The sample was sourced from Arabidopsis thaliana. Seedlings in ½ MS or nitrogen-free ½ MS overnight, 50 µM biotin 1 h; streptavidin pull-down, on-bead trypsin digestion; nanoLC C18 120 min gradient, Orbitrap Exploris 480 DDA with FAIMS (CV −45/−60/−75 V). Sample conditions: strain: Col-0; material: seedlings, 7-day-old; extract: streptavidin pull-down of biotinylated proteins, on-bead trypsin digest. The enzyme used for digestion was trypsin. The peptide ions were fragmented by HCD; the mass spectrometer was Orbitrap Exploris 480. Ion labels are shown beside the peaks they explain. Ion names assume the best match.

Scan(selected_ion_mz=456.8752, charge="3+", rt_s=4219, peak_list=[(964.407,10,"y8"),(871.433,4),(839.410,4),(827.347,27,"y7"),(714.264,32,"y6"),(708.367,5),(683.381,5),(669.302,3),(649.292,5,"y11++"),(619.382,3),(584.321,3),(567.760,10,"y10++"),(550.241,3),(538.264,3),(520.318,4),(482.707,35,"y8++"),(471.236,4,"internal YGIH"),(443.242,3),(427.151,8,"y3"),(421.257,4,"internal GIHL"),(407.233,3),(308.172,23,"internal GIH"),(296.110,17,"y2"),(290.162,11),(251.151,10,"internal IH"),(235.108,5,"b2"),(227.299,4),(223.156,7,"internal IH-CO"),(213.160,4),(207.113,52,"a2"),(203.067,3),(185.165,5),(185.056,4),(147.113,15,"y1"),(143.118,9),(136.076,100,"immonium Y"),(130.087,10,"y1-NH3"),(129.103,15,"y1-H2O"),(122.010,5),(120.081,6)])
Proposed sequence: AYGIHLGTEMC(mmts)K
Reliability: confident, 99%
Competing matches: none in contention
PTMs: methylthio (MMTS) blocking on C11
Elemental formula: C58H93N15O17S3
Theoretical neutral mass: 1367.6036 Da
Error: +0.1 ppm
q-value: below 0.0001
Measured neutral mass: 1367.604 Da
Order not fixed by the main ion series: G3-I4, G7-E9